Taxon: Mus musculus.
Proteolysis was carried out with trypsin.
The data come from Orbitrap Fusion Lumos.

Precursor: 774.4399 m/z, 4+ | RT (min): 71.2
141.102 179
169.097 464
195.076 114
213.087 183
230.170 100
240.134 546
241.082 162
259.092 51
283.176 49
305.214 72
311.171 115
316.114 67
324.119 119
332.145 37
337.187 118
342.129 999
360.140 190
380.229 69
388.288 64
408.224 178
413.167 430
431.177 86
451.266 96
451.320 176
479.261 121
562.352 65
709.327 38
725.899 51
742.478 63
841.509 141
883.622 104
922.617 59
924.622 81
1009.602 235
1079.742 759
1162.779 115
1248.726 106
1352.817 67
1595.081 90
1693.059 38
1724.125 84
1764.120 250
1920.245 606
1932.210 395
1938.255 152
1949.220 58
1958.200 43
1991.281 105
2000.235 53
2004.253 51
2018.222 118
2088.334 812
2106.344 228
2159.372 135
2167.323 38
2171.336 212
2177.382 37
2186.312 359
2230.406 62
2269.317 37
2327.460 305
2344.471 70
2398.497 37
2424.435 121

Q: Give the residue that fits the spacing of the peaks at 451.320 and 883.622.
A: They sit 432.302 apart, and that matches lysine (K) with a TMTpro tag (residue mass 432.302).

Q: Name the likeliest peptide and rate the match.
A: [Acetyl]-SETAPAAPAAPAPVEK[TMTpro]T[Phospho]PVK[TMTpro]K[TMTpro]
Confidence: 99%

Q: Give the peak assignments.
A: internal AP-CO at 141.102, internal AP at 169.097, internal APA at 240.134, b2-H2O+ at 241.082, b2+ at 259.092, intact tag at 305.214, internal APAA at 311.171, a3+ at 332.145, internal PAAP at 337.187, b3-H2O+ at 342.129, b3+ at 360.140, internal PAAPA at 408.224, b4-H2O+ at 413.167, b4+ at 431.177, y1+ at 451.320, internal PAAPAA at 479.261, internal EK[TMTpro] at 562.352, y2+ at 883.622, y4+ at 1079.742, y5-H3PO4+ at 1162.779, y6-H3PO4+ at 1595.081, y6+ at 1693.059, y7-H3PO4+ at 1724.125, y9-H3PO4+ at 1920.245, y10-H3PO4+ at 1991.281, y9+ at 2018.222, y11-H3PO4+ at 2088.334, y12-H3PO4+ at 2159.372, y11+ at 2186.312, y13-H3PO4+ at 2230.406, y14-H3PO4+ at 2327.460, y15-H3PO4+ at 2398.497

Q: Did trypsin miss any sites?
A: Yes, 2; the enzyme did not cut after K16 and K20.

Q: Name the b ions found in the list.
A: b2, b3 and b4.

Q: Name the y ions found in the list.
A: y1, y2, y4, y6, y9 and y11.

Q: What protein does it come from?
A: Histone H1.3 (H1-3, P43277), residues 2 to 22.